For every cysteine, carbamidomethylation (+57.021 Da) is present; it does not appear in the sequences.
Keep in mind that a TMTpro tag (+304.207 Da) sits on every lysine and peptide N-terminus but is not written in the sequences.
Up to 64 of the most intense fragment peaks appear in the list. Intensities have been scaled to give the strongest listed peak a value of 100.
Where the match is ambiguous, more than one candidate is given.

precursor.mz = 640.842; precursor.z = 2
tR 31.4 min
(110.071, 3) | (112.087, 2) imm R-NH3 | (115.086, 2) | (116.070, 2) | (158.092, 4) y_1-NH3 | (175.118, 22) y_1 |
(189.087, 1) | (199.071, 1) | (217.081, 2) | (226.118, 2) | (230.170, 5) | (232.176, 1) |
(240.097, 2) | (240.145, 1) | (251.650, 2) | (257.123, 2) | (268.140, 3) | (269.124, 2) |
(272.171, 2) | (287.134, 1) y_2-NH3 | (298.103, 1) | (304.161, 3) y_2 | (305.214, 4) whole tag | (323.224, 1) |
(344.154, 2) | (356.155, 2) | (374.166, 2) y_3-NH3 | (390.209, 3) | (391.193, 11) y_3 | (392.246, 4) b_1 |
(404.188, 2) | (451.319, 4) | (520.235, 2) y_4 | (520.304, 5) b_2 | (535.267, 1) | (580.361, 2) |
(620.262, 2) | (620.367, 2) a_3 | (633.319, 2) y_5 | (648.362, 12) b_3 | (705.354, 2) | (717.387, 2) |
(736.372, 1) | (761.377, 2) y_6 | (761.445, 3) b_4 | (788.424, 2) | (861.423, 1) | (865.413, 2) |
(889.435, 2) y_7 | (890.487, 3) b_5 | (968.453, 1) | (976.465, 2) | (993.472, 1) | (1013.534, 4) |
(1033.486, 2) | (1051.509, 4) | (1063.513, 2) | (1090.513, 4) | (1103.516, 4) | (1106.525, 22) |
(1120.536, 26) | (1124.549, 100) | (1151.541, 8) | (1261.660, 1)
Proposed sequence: SQQLESER
Estimated probability: 0.99
Share of listed intensity explained: 26%
Backbone bonds with an ion: 7 of 7
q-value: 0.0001
Taxon: Mus musculus
Measured neutral mass: 1279.669 Da

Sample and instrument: Biological source: Mus musculus. Recorded for this sample: material: chondrocytes; extract: total protein (unenriched); fraction: 11. enzyme=trypsin. Spectrometer: Orbitrap Fusion Lumos.